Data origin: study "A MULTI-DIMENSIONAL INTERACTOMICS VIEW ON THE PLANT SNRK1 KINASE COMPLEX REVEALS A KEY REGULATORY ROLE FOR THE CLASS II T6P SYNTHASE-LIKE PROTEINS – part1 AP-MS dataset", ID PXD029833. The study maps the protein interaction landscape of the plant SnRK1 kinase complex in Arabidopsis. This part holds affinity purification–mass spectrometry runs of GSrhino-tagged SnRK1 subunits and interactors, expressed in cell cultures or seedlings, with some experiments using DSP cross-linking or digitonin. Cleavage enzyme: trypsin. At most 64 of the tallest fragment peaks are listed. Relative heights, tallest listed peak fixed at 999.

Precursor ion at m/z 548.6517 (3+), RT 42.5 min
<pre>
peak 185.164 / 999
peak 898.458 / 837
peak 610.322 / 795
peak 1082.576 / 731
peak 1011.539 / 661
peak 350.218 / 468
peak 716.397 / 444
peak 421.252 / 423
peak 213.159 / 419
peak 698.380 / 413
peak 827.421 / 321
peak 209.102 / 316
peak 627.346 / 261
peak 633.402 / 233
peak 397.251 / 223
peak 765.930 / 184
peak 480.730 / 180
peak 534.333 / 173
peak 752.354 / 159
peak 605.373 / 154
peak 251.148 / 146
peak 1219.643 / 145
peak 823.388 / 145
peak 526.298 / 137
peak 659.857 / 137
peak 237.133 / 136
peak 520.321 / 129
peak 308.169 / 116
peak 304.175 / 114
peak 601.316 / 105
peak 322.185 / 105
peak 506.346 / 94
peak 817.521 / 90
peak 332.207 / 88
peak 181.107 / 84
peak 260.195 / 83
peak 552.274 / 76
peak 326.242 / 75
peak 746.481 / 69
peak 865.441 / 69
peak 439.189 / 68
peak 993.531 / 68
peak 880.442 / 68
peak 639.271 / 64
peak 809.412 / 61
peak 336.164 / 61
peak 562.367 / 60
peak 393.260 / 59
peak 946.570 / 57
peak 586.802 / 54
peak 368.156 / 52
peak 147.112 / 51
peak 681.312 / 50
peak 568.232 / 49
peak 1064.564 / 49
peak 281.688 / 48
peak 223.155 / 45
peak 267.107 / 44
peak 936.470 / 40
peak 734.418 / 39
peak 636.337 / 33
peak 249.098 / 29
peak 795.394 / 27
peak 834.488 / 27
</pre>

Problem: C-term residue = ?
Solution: That is lysine (K).

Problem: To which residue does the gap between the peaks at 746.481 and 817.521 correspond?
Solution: Subtraction gives 71.040, which matches the residue mass of alanine (A) (71.037).

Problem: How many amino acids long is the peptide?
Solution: Residues: 15.

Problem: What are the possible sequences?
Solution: LVLVHAIAEATEHLK, probability 0.99

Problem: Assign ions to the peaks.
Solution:
* 147.11 = y1
* 181.11 = internal HA-CO
* 185.16 = a2
* 209.10 = internal HA
* 213.16 = b2
* 223.16 = internal HL-CO
* 237.13 = internal VH
* 249.10 = internal EH-H2O
* 251.15 = internal HL
* 260.20 = y2
* 267.11 = internal EH
* 281.69 = b5²⁺
* 308.17 = internal VHA
* 322.19 = internal HAI
* 326.24 = b3
* 350.22 = internal LVH
* 368.16 = internal TEH
* 397.25 = y3
* 421.25 = internal LVHA
* 439.19 = internal ATEH
* 526.30 = y4
* 562.37 = b5
* 601.32 = y11-H2O²⁺
* 610.32 = y11²⁺
* 627.35 = y5
* 633.40 = b6
* 659.86 = y12²⁺
* 698.38 = y6
* 716.40 = y13²⁺
* 746.48 = b7
* 765.93 = y14²⁺
* 809.41 = y7-H2O
* 817.52 = b8
* 827.42 = y7
* 880.44 = y8-H2O
* 898.46 = y8
* 946.57 = b9
* 993.53 = y9-H2O
* 1011.54 = y9
* 1064.56 = y10-H2O
* 1082.58 = y10
* 1219.64 = y11

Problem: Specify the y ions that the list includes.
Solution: y1, y2, y3, y4, y5, y6, y7, y8, y9, y10, y11, y12, y13 and y14.

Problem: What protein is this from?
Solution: Cleavage and polyadenylation specificity factor subunit 2 (CPSF100, Q9LKF9), residues 565 to 579; number of other genes with the same peptide: 3.